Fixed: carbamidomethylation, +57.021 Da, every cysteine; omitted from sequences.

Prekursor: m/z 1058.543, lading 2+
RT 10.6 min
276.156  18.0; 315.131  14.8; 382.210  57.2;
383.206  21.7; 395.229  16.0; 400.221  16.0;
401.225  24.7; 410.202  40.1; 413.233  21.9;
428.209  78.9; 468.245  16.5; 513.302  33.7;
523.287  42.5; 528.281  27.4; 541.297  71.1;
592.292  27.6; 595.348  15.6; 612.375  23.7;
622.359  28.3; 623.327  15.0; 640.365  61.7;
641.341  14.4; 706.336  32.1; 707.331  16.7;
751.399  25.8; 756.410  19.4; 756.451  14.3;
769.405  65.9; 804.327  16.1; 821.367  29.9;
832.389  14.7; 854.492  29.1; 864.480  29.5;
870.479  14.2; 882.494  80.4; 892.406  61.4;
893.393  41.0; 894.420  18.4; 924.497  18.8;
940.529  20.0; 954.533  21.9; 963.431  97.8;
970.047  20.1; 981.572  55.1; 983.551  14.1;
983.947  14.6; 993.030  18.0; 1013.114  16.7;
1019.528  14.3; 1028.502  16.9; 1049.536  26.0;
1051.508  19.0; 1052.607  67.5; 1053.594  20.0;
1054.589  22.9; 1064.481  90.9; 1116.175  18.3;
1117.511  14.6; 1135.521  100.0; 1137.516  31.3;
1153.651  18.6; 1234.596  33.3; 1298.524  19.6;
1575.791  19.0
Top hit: EQGIIVELVATAADNTTNEK
Reliability: 99%
Lower-ranked matches: -
Elemental formula: C89H150N24O35 | Calculated mass: 2115.0695 Da | Bond coverage: 14 of 19 | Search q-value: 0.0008
Labelled peaks:
276.16 y2
315.13 b3
400.22 a4
410.20 b4-H2O
428.21 b4
513.30 a5
523.29 b5-H2O
541.30 b5
592.29 y5
612.38 a6
622.36 b6-H2O
640.37 b6
706.34 y6
751.40 b7-H2O
769.41 b7
804.33 y7-NH3
821.37 y7
864.48 b8-H2O
882.49 b8
892.41 y8
963.43 y9
981.57 b9
1049.54 p-H2O^2
1052.61 b10
1064.48 y10
1117.51 y11-H2O
1135.52 y11
1153.65 b11
1234.60 y12
1575.79 y15

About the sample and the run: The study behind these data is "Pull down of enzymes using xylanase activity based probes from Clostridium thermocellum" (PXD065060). The sample was prepared from Acetivibrio thermocellus DSM 2360. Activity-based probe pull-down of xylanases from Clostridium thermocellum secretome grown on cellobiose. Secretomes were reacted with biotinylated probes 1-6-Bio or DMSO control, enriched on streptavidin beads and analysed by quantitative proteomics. Experimental condition: strain: DSM 2360; material: secretome; medium: MTC medium with cellobiose. Digest: trypsin. Recorded on timsTOF HT.